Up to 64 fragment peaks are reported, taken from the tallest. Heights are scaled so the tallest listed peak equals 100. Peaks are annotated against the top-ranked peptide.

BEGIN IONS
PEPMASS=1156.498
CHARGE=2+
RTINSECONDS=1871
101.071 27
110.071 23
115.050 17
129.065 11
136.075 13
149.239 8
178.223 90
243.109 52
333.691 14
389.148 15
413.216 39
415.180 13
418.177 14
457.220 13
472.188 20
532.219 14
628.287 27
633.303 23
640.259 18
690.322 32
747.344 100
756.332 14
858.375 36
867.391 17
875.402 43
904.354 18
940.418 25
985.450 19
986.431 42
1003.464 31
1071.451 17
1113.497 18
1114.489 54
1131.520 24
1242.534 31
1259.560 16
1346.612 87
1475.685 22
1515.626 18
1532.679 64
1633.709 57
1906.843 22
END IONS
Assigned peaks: 413.216 y4, 633.303 y6 +GY, 690.322 y7 +G, 747.344 y8 +G, 875.402 y9 +Q, 1003.464 y10 +Q, 1131.520 y11 +Q, 1346.612 y13 +SQ, 1532.679 y15 +GE, 115.050 b2 +GG, 243.109 b3 +Q, 858.375 y9-NH3, 985.450 y10-H2O, 986.431 y10-NH3, 1114.489 y11-NH3, 389.148 b4-NH3, 532.219 b6-H2O, 457.220 internal YHGV, 101.071 Imm-Q, 110.071 Imm-H, 136.075 Imm-Y
Sequence: GGQYGSETGESQQQQGGGYHGVT
Match confidence: 0.99
Modifications: none
Formula: C94H138N30O39
Bond coverage: 11 of 22
Source protein: Predicted protein (F2EJF0)
Protein positions: 134-156

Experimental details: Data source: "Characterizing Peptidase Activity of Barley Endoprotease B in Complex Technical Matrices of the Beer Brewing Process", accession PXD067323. The study's record names Hordeum vulgare subsp. vulgare and Komagataella phaffii. The study characterises the cleavage specificity of recombinant barley endoprotease B, secreted by Komagataella phaffii, in four brewing matrices (raw barley, malt, wort and beer). Matrix extracts were incubated in triplicate with the enzyme or with water as a reference. Released peptides were analysed by peptidomics to derive cleavage motifs and gluten peptide hydrolysis. Data were acquired on peptides that had not been treated with a protease. For these measurements the instrument was Orbitrap Fusion Lumos and fragmentation was done by HCD.